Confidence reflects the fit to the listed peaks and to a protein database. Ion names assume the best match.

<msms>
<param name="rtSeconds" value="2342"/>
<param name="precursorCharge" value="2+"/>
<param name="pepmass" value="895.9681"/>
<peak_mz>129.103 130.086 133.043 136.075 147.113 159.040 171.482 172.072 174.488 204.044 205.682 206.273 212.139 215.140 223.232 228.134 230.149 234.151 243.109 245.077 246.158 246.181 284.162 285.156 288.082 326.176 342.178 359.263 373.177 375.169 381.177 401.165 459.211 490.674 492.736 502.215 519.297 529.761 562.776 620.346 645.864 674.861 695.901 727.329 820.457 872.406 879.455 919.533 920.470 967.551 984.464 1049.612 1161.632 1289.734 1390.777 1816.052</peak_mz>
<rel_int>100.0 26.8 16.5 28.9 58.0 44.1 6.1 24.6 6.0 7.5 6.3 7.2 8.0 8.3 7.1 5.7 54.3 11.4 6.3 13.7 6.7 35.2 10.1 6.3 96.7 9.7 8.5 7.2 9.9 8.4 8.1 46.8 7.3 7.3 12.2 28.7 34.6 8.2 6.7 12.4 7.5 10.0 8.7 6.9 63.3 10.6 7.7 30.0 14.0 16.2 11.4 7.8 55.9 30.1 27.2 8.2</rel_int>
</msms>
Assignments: 147.113 [y1 +K], 246.181 [y2 +V], 359.263 [y3 +L], 519.297 [y4 +C(+57.02)], 620.346 [y5 +T], 820.457 [y7 +SL], 919.533 [y8 +V], 1161.632 [y10 +NQ], 1289.734 [y11 +K], 1390.777 [y12 +T], 695.901 [y12++], 159.040 [b1 +(+43.01)-D], 288.082 [b2 +E], 401.165 [b3 +L], 502.215 [b4 +T], 872.406 [b7 +KNQ], 529.761 [b9++ +VS], 129.103 [y1-H2O], 130.086 [y1-NH3], 727.329 [b6-NH3], 373.177 [a3], 212.139 [internal TK-H2O], 215.140 [internal LT], 228.134 [internal QV], 230.149 [internal TK], 243.109 [internal NQ], 342.178 [internal NQV], 375.169 [internal LTC(+57.02)], 133.043 [C(cam) immonium]
Peptide call: (+43.01)-DELTKNQVSLTC(+57.02)LVK
Confidence: secure
Monoisotopic mass: 1789.9244 Da; Share of listed intensity explained: 76%; Cleavages seen: 13 of 14; Order taken from the database: N6-Q7

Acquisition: The material is from Homo sapiens. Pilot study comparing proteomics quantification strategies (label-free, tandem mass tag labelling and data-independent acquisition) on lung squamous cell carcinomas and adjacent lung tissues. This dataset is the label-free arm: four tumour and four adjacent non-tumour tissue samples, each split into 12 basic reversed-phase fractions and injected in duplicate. Recorded for this sample: material: lung tissue; clinical group: lung squamous cell carcinoma tumor; method: label-free LC-MS/MS, Q Exactive, basic reversed-phase fractionation; fraction: bRPLC fraction 09. Cleaved with trypsin. MS/MS fragmentation: HCD.